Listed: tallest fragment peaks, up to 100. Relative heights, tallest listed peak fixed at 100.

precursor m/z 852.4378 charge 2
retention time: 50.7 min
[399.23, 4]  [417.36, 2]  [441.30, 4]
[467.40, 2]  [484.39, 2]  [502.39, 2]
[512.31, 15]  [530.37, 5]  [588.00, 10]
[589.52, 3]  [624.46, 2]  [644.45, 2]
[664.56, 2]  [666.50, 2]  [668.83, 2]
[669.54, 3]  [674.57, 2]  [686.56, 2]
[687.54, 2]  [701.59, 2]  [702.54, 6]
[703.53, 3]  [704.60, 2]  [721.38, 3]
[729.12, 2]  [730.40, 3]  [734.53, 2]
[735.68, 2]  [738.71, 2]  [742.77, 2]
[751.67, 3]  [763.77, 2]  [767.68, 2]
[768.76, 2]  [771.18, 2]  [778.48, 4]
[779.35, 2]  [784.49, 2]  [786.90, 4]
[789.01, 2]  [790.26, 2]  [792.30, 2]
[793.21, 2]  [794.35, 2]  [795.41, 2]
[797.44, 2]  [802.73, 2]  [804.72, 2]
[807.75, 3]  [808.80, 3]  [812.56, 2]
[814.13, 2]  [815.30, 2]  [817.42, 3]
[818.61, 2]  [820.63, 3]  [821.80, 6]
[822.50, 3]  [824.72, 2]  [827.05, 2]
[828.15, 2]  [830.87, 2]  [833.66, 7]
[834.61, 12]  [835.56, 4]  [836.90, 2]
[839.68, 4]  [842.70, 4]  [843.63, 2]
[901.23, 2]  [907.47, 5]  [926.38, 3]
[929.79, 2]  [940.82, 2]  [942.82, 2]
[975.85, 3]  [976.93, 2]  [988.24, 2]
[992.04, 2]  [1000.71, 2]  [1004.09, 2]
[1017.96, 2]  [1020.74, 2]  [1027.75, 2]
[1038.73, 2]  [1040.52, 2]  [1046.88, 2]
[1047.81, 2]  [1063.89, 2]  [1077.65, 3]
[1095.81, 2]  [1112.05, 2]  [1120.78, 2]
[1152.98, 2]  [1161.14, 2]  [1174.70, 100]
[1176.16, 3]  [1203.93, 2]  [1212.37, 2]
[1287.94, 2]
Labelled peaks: y6 at 778.48 | y7 at 907.47 | y9 at 1077.65 | y10 at 1174.70 | y10++ at 588.00 | b4 at 417.36 | b5 at 530.37 | b4-H2O at 399.23 | b5-H2O at 512.31 | b7-H2O at 666.50 | a5 at 502.39 | y6 M+1 at 779.35
Proposed peptide: MLATIPGLENVQMMR
Estimated confidence: 0.99
Mods: none; Precursor error: +2.5 ppm; Stretches of unproven order: M1-T4, G7-L8, N10-R15

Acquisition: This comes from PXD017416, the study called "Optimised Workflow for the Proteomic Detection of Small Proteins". The sample derives from Bacillus subtilis subsp. subtilis str. 168. Sample details: strain: 168 trp+; material: cells (intracellular proteins); extract: Arg-C digest; method: LTQ Orbitrap Elite, CID. Fragmentation | CID. Expect fragment mass errors of up to 0.5 m/z.